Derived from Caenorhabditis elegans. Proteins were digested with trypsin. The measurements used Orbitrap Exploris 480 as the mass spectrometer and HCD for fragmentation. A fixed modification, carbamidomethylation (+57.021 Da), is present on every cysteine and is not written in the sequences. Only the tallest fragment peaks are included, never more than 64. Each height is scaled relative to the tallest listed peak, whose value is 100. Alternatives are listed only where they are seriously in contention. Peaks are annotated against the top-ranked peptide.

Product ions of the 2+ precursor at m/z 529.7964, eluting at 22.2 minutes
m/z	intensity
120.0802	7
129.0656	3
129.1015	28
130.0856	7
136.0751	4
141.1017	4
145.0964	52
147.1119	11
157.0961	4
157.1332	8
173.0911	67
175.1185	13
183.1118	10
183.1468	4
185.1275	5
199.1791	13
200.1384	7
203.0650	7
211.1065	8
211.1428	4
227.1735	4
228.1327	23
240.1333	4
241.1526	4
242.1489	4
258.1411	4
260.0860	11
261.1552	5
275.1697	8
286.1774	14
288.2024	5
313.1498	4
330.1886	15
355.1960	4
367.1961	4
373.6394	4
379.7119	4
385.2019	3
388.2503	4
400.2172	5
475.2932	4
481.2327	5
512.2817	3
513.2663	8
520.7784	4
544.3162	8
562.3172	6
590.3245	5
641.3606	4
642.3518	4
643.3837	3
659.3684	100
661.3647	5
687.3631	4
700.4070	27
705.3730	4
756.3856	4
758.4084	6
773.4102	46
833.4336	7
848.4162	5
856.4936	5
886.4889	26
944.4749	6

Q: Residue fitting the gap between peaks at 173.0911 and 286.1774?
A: Gap 113.0863: leucine or isoleucine (L/I), residue mass 113.0841.

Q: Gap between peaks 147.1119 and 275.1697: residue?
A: gap=128.0578; residue=glutamine (Q); residue mass=128.0586

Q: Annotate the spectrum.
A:
y1: 147.1119
y2: 275.1697
y3: 388.2503
y5: 562.3172
y6: 659.3684
y6++: 330.1886
y7: 773.4102
y8: 886.4889
b2: 173.0911
b3: 286.1774
b4: 400.2172
y1-H2O: 129.1015
y1-NH3: 130.0856
y2-NH3: 258.1411
y6-H2O: 641.3606
y7-NH3: 756.3856
a2: 145.0964
internal-AL-CO: 157.1332
internal-AL: 185.1275
internal-LN-CO: 200.1384
internal-LN: 228.1327
internal-LQ: 242.1489
internal-PSSLQ: 513.2663

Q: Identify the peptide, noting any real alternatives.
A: TALNPSSLQK (99%)

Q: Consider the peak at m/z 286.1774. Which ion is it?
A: The peak at m/z 286.1774 comes from b3, that is, the first 3 residues (TAL), charge 1+.